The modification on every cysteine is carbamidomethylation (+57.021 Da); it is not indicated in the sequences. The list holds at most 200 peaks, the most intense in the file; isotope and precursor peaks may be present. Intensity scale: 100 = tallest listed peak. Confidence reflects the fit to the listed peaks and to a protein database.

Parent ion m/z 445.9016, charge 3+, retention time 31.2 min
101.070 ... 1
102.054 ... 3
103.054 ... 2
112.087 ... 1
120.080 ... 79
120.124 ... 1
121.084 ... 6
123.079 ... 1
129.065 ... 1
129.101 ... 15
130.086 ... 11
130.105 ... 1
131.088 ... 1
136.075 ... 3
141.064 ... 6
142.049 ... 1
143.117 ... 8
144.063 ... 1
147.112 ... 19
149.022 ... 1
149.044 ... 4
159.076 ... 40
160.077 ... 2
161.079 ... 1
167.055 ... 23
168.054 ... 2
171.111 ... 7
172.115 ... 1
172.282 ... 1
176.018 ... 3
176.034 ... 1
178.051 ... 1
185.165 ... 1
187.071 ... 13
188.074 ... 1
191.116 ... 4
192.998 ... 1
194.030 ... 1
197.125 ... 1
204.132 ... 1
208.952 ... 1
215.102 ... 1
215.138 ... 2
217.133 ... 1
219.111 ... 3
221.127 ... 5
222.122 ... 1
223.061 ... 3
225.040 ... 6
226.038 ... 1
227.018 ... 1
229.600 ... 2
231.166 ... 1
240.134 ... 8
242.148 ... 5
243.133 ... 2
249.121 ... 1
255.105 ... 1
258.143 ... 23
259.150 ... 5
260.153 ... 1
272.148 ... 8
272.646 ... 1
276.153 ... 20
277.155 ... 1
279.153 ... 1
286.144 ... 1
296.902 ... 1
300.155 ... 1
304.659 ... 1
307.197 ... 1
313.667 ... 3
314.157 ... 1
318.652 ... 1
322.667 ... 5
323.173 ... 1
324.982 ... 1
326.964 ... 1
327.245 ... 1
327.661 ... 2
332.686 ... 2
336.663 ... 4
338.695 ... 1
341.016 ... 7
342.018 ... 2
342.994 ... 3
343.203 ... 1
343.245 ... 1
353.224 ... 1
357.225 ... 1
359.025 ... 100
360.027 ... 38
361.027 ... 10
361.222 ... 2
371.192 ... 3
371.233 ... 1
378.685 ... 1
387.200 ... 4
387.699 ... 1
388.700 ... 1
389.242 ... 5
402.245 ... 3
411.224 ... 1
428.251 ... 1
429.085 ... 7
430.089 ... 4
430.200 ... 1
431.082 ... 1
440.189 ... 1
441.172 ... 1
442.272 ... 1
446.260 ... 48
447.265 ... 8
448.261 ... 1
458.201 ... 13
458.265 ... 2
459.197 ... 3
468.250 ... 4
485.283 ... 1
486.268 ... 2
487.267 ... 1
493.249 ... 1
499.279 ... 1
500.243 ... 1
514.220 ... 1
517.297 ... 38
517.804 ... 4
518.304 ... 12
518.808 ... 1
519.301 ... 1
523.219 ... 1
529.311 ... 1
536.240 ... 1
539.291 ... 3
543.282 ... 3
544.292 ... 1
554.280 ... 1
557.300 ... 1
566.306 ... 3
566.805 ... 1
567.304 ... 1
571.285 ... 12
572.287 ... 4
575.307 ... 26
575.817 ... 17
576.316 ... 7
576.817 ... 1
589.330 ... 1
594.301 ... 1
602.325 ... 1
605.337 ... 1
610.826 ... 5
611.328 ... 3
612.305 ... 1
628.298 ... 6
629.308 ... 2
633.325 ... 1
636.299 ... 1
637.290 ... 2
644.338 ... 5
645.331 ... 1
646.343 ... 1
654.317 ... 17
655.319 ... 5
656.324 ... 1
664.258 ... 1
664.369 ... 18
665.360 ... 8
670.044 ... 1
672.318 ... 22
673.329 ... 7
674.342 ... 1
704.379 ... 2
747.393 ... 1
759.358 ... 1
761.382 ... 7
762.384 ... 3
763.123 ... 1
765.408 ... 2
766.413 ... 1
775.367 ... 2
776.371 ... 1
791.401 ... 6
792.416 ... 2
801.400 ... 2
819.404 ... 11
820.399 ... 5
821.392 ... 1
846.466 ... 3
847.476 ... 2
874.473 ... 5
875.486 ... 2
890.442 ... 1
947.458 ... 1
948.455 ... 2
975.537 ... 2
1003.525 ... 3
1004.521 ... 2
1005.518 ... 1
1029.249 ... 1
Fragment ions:
147.112	y1
276.153	y2
389.242	y3
517.297	y5
259.150	y5^2
664.369	y6
332.686	y6^2
765.408	y7
575.307	y10^2
610.826	y11^2
187.071	b2
458.201	b4
229.600	b4^2
571.285	b5
286.144	b5^2
672.318	b6
336.663	b6^2
819.404	b7
890.442	b8
947.458	b9
129.101	y1-H2O
130.086	y1-NH3
258.143	y2-H2O
371.233	y3-H2O
428.251	y4-H2O
499.279	y5-H2O
646.343	y6-H2O
747.393	y7-H2O
566.306	y10-H2O^2
602.325	y11-NH3^2
440.189	b4-H2O
441.172	b4-NH3
654.317	b6-H2O
327.661	b6-H2O^2
801.400	b7-H2O
159.076	a2
430.200	a4
543.282	a5
791.401	a7
101.070	internal AG-CO
129.065	internal AG
143.117	internal GI-CO
171.111	internal GI
191.116	internal FA-CO
197.125	internal LT-H2O
215.138	internal LT
219.111	internal FA
221.127	internal TF-CO
242.148	internal AGI
243.133	internal IE
249.121	internal TF
300.155	internal GIE
371.192	internal AGIE
518.304	internal RLTF
102.054	imm E
112.087	imm R-NH3
120.080	imm F
121.084	imm F M+1
130.105	y1-H2O M+1
131.088	y1-NH3 M+1
160.077	a2 M+1
161.079	a2 M+2
172.115	internal GI M+1
188.074	b2 M+1
277.155	y2 M+1
566.805	y10-H2O^2 M+1
567.304	y10-H2O^2 M+2
572.287	b5 M+1
611.328	y11^2 M+1
655.319	b6-H2O M+1
656.324	b6-H2O M+2
766.413	y7 M+1
Sequences that fit:
* DADRLTFAGIEK, near certain, 99%
Modified residues: none | Formula: C58H94N16O20 | Calculated monoisotopic mass: 1334.6830 Da | Error: -0.0 ppm | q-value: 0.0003 | From protein: Dihydrolipoyllysine-residue succinyltransferase component of 2-oxoglutarate dehydrogenase complex (odhB, P16263) | Species: Bacillus subtilis | Residues the ladder does not order: D3-R4

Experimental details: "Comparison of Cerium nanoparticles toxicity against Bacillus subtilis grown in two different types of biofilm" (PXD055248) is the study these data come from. The specimen is from Bacillus subtilis. Experimental condition: strain: NCIB3610. Peptides were generated by digestion with trypsin. Spectra were acquired on Q Exactive.